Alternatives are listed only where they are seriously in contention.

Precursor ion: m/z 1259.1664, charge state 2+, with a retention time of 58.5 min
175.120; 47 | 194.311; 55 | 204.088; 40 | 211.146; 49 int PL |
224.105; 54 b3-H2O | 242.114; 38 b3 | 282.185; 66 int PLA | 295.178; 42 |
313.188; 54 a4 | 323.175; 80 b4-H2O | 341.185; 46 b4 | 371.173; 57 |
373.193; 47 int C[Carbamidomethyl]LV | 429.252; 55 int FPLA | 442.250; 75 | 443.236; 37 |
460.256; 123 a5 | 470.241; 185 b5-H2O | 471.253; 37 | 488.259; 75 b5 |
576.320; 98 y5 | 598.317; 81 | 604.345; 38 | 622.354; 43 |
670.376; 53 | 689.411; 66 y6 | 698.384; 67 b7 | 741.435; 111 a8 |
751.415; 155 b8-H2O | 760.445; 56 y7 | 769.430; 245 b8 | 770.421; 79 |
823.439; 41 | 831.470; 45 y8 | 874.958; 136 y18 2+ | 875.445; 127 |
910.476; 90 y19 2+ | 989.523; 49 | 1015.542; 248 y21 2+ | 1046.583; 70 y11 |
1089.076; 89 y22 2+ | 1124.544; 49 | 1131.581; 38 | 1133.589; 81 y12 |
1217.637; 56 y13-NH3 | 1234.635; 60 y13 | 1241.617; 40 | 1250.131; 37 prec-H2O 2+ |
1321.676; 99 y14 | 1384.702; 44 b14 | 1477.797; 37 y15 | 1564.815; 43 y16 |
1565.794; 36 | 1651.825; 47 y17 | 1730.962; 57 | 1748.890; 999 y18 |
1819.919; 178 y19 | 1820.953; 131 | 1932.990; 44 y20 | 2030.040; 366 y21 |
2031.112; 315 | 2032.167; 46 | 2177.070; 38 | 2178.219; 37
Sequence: GPSVFPLAPSSK[Formyl]STSGGTAALGC[Carbamidomethyl]LVK
Confidence: probable, 85%
Could also be: none
Modifications: formylation on K12 and carbamidomethylation on C23
Chemical formula: C110H181N29O36S
Monoisotopic mass: 2516.2945 Da
Explained intensity: 72%
Cleavages seen: 17 of 25
Precursor neutral mass: 2516.318 Da
Order not shown by the fragments: G1-S3, G16-T18, G22-K26

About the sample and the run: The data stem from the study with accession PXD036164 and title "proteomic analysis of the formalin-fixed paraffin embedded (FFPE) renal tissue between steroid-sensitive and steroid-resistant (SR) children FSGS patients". Sample: Homo sapiens. Experimental condition: material: kidney biopsy, formalin-fixed paraffin-embedded; clinical group: focal segmental glomerulosclerosis (children). Cleavage enzyme: trypsin. These are HCD spectra acquired on Q Exactive HF.